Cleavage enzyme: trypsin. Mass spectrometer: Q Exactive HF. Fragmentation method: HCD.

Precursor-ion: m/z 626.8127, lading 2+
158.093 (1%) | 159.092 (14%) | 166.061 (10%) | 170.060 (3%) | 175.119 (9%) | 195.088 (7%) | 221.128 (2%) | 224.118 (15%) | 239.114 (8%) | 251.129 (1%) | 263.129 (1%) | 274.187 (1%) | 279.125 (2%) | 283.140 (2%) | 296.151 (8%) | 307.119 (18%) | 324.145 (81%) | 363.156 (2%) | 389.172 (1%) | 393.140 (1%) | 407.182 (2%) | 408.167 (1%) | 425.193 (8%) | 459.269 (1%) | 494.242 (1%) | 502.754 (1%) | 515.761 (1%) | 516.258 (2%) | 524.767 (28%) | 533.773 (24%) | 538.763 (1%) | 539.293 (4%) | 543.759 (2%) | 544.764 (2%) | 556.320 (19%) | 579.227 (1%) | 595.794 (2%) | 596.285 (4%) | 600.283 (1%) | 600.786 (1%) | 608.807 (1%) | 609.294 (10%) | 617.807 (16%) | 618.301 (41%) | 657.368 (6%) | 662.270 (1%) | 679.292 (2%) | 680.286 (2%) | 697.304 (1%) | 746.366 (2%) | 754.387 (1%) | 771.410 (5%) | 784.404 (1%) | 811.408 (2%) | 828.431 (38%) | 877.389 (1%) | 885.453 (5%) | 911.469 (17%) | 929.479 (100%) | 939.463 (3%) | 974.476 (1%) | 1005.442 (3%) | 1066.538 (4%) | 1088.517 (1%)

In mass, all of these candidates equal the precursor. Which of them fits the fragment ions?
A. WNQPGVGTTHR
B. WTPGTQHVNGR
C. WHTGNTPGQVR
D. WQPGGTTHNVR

Answer: C
Ion matches (b and y): 3 for A, 4 for B, 13 for C and 5 for D.

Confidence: 0.99
Fragment assignments:
m/z 929.48: y9
m/z 324.15: b2
m/z 618.30: precursor-NH3++
m/z 828.43: y8
m/z 524.77: y10-H2O++
m/z 533.77: y10++
m/z 556.32: y5
m/z 911.47: y9-H2O
m/z 617.81: precursor-H2O++
m/z 159.09: Imm-W
m/z 175.12: y1
m/z 296.15: a2
m/z 425.19: b3
m/z 239.11: internal HT
m/z 657.37: y6
m/z 771.41: y7
m/z 1066.54: y10
m/z 539.29: y5-NH3
m/z 407.18: b3-H2O
m/z 811.41: y8-NH3
m/z 283.14: internal PGQ
m/z 679.29: b6-H2O
m/z 579.23: b5-NH3
m/z 697.30: b6
m/z 274.19: y2
m/z 158.09: y1-NH3
m/z 459.27: y4
m/z 754.39: y7-NH3
m/z 389.17: b7-NH3++